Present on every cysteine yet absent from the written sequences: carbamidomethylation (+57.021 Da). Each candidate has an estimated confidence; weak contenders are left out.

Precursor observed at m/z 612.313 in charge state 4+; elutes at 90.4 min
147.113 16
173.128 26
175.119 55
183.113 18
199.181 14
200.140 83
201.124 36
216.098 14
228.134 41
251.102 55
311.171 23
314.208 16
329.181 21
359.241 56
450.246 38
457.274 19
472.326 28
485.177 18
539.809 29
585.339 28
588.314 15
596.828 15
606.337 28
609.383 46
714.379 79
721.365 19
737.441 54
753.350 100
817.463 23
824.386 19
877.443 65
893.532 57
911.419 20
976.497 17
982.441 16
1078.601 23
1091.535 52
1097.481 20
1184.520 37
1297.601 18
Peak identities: {"175.119": "y1", "359.241": "y3", "472.326": "y4", "609.383": "y5", "737.441": "y6", "893.532": "y8", "1078.601": "y11", "539.809": "y11(2+)", "596.828": "y12(2+)", "457.274": "b4", "585.339": "b5", "714.379": "b6", "877.443": "b7", "1091.535": "b9", "588.314": "y12-NH3(2+)", "200.140": "int. VQ-CO", "216.098": "int. SQ", "228.134": "int. VQ", "311.171": "int. SQI-H2O", "329.181": "int. SQI", "450.246": "int. QHIA"}
Best match: KSQIQEYVDYNGGAGVQHIALR, fairly confident, 90%
PTMs: none | Calculated mass: 2445.2401 Da | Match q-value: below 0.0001 | Protein match: 4-hydroxyphenylpyruvate dioxygenase (Hpd, P32755)

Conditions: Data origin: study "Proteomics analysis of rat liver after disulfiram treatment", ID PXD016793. Biological source: Rattus norvegicus. Sample conditions: strain: Sprague-Dawley; material: liver; treatment: none (standard diet alone); dose: 0 mg/kg body weight; medium: standard diet; time: 12 weeks. The peptides result from digestion with trypsin. Measured on Q Exactive (HCD).